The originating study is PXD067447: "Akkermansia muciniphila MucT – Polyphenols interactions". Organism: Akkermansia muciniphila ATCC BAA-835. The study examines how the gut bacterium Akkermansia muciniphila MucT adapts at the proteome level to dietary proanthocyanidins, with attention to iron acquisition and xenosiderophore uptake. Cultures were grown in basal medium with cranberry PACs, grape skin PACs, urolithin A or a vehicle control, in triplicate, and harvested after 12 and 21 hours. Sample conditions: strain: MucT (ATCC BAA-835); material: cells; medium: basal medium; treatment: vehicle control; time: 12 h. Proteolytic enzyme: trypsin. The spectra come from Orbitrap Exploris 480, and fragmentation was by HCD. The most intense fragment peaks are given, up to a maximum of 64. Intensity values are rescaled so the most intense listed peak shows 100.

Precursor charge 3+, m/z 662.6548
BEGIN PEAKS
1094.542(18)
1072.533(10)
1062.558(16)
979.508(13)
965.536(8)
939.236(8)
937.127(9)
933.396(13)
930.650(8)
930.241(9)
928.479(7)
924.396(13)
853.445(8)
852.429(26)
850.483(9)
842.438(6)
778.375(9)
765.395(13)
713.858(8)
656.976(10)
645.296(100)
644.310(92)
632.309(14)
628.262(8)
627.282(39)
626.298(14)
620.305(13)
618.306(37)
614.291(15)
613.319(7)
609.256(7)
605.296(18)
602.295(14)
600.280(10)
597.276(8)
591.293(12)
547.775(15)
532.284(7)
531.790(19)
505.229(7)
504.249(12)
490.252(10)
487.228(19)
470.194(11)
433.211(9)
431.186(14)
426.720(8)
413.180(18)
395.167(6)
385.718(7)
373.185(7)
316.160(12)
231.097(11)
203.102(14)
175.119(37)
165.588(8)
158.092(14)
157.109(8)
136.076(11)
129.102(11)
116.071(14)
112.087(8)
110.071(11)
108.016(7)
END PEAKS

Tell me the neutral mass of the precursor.
(m/z − 1.00728) × 3 = 1984.943 Da.

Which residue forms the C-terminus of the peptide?
R (arginine).

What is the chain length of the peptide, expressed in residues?
Its length is 18 residues.

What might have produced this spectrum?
{"MGNKESNYPLSFGKGSNR": "very high, 99%"}

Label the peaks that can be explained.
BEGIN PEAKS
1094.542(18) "unknown"
1072.533(10) "unknown"
1062.558(16) "y10"
979.508(13) "unknown"
965.536(8) "unknown"
939.236(8) "unknown"
937.127(9) "unknown"
933.396(13) "unknown"
930.650(8) "unknown"
930.241(9) "unknown"
928.479(7) "unknown"
924.396(13) "b8"
853.445(8) "unknown"
852.429(26) "y8"
850.483(9) "unknown"
842.438(6) "y15²⁺"
778.375(9) "y14²⁺"
765.395(13) "y7"
713.858(8) "y13²⁺"
656.976(10) "precursor-NH3³⁺"
645.296(100) "unknown"
644.310(92) "unknown"
632.309(14) "unknown"
628.262(8) "unknown"
627.282(39) "unknown"
626.298(14) "unknown"
620.305(13) "unknown"
618.306(37) "unknown"
614.291(15) "unknown"
613.319(7) "y11²⁺"
609.256(7) "unknown"
605.296(18) "unknown"
602.295(14) "unknown"
600.280(10) "unknown"
597.276(8) "unknown"
591.293(12) "unknown"
547.775(15) "unknown"
532.284(7) "unknown"
531.790(19) "y10²⁺"
505.229(7) "unknown"
504.249(12) "unknown"
490.252(10) "unknown"
487.228(19) "unknown"
470.194(11) "unknown"
433.211(9) "y4"
431.186(14) "unknown"
426.720(8) "y8²⁺"
413.180(18) "unknown"
395.167(6) "unknown"
385.718(7) "unknown"
373.185(7) "unknown"
316.160(12) "unknown"
231.097(11) "unknown"
203.102(14) "unknown"
175.119(37) "y1"
165.588(8) "unknown"
158.092(14) "y1-NH3"
157.109(8) "y1-H2O"
136.076(11) "immonium Y"
129.102(11) "unknown"
116.071(14) "unknown"
112.087(8) "immonium R-NH3"
110.071(11) "unknown"
108.016(7) "unknown"
END PEAKS

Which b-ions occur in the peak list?
b8.

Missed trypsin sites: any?
The count is 2, after K4 and K14.

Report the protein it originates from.
Sulfatase (Amuc_1755, B2UML7), residues 367 to 384.